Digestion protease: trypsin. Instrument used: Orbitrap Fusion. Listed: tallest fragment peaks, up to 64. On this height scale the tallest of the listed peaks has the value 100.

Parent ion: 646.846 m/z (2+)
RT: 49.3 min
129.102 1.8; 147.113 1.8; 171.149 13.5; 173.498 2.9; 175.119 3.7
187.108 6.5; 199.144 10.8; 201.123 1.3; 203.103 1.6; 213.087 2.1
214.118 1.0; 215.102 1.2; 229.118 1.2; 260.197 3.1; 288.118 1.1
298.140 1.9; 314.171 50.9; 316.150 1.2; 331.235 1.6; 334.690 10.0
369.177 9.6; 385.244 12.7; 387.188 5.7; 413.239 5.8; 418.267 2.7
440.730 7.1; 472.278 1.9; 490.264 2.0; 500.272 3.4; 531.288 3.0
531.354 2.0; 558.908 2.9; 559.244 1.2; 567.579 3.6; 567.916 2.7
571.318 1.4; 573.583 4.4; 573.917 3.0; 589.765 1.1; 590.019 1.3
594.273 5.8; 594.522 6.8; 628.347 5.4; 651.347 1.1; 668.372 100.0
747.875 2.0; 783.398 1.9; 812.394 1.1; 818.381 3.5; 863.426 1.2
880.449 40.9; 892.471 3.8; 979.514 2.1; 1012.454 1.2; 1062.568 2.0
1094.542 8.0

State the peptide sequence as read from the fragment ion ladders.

The neutral mass calculated from the precursor m/z 646.846 and charge 2+ is 1291.677 Da.

We read the y series from the C-terminus, starting from water plus a proton (19.018):
y1 175.119: +156.101 = R
y(n) 571.318: +396.199 = residues left unassigned
y(n) 668.372: +97.054 = P
y(n) 783.398: +115.026 = D
y(n) 880.449: +97.051 = P
y(n) 979.514: +99.065 = V
y(n) 1094.542: +115.028 = D
What is left from the last y ion to MH+: 198.14 = tentatively V + V

Reading from the N-terminal end, the b series starts at a proton (1.007):
b2 199.144: +198.137 = tentatively V + V
b3 314.171: +115.027 = D
b4 413.239: +99.068 = V

Partial sequence: [198.137]DVPDP[396.199]R.

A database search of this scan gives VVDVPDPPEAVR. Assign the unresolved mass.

VV accounts for the 198.137 gap (calc. 198.137).
PEAV accounts for the 396.199 gap (calc. 396.201).
The peptide's calculated mass is 1291.677 Da.

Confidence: 99%
Assigned peaks: a2 = 171.149 | y1 = 175.119 | int(VD-28) = 187.108 | b2 = 199.144 | int(PD) = 213.087 | int(VD) = 215.102 | int(PEA) = 298.140 | b3 = 314.171 | y6^2 = 334.690 | a4 = 385.244 | b4 = 413.239 | y8^2 = 440.730 | y9^2 = 490.264 | y5 = 571.318 | y6-17 = 651.347 | y6 = 668.372 | y7 = 783.398 | y8-17 = 863.426 | y8 = 880.449 | y9 = 979.514 | y10 = 1094.542